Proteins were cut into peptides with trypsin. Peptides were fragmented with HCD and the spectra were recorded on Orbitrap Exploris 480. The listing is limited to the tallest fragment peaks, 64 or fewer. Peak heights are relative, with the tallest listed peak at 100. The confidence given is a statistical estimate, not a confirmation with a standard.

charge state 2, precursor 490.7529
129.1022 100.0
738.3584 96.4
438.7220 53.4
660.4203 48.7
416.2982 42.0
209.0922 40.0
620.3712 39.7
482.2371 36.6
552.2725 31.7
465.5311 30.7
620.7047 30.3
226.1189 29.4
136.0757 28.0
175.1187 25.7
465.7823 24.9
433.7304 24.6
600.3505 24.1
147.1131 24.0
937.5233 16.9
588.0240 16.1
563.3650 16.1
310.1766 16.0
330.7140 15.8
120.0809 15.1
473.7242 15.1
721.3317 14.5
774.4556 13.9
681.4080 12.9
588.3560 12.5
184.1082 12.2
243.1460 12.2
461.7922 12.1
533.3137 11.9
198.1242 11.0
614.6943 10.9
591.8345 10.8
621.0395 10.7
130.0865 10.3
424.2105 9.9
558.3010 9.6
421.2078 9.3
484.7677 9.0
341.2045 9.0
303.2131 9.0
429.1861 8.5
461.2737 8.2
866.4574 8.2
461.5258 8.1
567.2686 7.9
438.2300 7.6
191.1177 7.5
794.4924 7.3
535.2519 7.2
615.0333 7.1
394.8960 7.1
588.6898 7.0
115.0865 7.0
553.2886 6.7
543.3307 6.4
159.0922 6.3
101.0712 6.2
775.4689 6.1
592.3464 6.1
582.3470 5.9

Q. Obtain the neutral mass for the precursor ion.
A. 979.491 Da, obtained as 2 × (m/z − 1.00728).

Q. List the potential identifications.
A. NKWNQYK, probability 99%

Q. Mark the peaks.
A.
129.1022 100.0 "y(1)-H2O"
738.3584 96.4 "y(5)"
438.7220 53.4 "?"
660.4203 48.7 "?"
416.2982 42.0 "?"
209.0922 40.0 "?"
620.3712 39.7 "?"
482.2371 36.6 "prec-NH3++"
552.2725 31.7 "?"
465.5311 30.7 "?"
620.7047 30.3 "?"
226.1189 29.4 "b(2)-NH3"
136.0757 28.0 "imm. Y"
175.1187 25.7 "?"
465.7823 24.9 "?"
433.7304 24.6 "y(6)++"
600.3505 24.1 "?"
147.1131 24.0 "y(1)"
937.5233 16.9 "?"
588.0240 16.1 "?"
563.3650 16.1 "?"
310.1766 16.0 "y(2)"
330.7140 15.8 "?"
120.0809 15.1 "?"
473.7242 15.1 "?"
721.3317 14.5 "y(5)-NH3"
774.4556 13.9 "?"
681.4080 12.9 "?"
588.3560 12.5 "?"
184.1082 12.2 "?"
243.1460 12.2 "b(2)"
461.7922 12.1 "?"
533.3137 11.9 "?"
198.1242 11.0 "?"
614.6943 10.9 "?"
591.8345 10.8 "?"
621.0395 10.7 "?"
130.0865 10.3 "y(1)-NH3"
424.2105 9.9 "?"
558.3010 9.6 "?"
421.2078 9.3 "y(3)-NH3"
484.7677 9.0 "?"
341.2045 9.0 "?"
303.2131 9.0 "?"
429.1861 8.5 "internal WNQ"
461.2737 8.2 "?"
866.4574 8.2 "y(6)"
461.5258 8.1 "?"
567.2686 7.9 "?"
438.2300 7.6 "?"
191.1177 7.5 "?"
794.4924 7.3 "?"
535.2519 7.2 "y(4)-NH3"
615.0333 7.1 "?"
394.8960 7.1 "?"
588.6898 7.0 "?"
115.0865 7.0 "?"
553.2886 6.7 "?"
543.3307 6.4 "?"
159.0922 6.3 "imm. W"
101.0712 6.2 "imm. Q"
775.4689 6.1 "?"
592.3464 6.1 "?"
582.3470 5.9 "?"

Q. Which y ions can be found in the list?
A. y1, y2, y5 and y6.